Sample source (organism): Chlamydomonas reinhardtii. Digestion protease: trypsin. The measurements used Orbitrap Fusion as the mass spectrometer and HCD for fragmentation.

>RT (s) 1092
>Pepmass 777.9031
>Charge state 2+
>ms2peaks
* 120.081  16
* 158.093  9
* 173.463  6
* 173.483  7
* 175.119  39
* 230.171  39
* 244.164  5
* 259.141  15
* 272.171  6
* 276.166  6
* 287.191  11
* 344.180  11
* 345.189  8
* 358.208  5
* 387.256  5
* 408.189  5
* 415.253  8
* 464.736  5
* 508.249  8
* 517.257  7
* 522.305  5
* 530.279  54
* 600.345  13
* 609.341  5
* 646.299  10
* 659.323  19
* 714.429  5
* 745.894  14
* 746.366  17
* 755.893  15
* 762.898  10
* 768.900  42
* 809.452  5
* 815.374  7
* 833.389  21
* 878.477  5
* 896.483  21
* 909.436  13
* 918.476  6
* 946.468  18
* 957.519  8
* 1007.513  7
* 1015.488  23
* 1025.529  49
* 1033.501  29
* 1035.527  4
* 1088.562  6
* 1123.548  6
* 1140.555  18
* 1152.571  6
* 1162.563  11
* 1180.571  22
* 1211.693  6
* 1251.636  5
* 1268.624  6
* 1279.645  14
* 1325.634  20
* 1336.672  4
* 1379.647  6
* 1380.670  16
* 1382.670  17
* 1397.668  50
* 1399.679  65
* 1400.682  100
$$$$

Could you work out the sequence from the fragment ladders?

The precursor ion (m/z 777.9031, charge 2+) has a neutral mass of 1553.792 Da.

y ladder, starting at 19.018 for water plus a proton, read from the C-terminus:
y1 175.119: +156.101 = R
y2 276.166: +101.047 = T
y4 522.305: +246.139 = a gap, perhaps F + V
y5 609.341: +87.036 = S
y7 809.452: +200.111 = a gap, perhaps L/I + S, or T + V
y8 896.483: +87.031 = S
y9 1025.529: +129.046 = E
y10 1140.555: +115.026 = D
y11 1268.624: +128.069 = Q
What remains between the final y ion and the whole peptide (MH+)? 286.17 = G with the terminal +229.16

b series, read from the N-terminus, starting from a proton (1.007):
b1 287.191: +286.184 = G with the terminal +229.16
b2 415.253: +128.062 = Q
b3 530.279: +115.026 = D
b4 659.323: +129.044 = E
b5 746.366: +87.043 = S
b6 833.389: +87.023 = S
b7 946.468: +113.079 = L/I
b8 1033.501: +87.033 = S
b9 1180.571: +147.070 = F
b10 1279.645: +99.074 = V
The gap from the last b ion to the whole peptide (MH+, less water) is 257.14, which corresponds to a gap, perhaps R + T

Peptide: [+229.1629]-GQDESSLSFVTR | calculated mass: 1553.789 Da. The mass differences alone cannot distinguish L from I.

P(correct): 0.99
Fragment assignments:
120.081  imm F
158.093  y1-NH3
175.119  y1
230.171  intact tag
259.141  y2-NH3
276.166  y2
287.191  b1
358.208  y3-NH3
387.256  a2
415.253  b2
522.305  y4
530.279  b3
609.341  y5
659.323  b4
746.366  b5
768.900  prec-H2O 2+
809.452  y7
815.374  b6-H2O
833.389  b6
878.477  y8-H2O
896.483  y8
918.476  a7
946.468  b7
1007.513  y9-H2O
1015.488  b8-H2O
1025.529  y9
1033.501  b8
1123.548  y10-NH3
1140.555  y10
1152.571  a9
1162.563  b9-H2O
1180.571  b9
1268.624  y11
1279.645  b10
1380.670  b11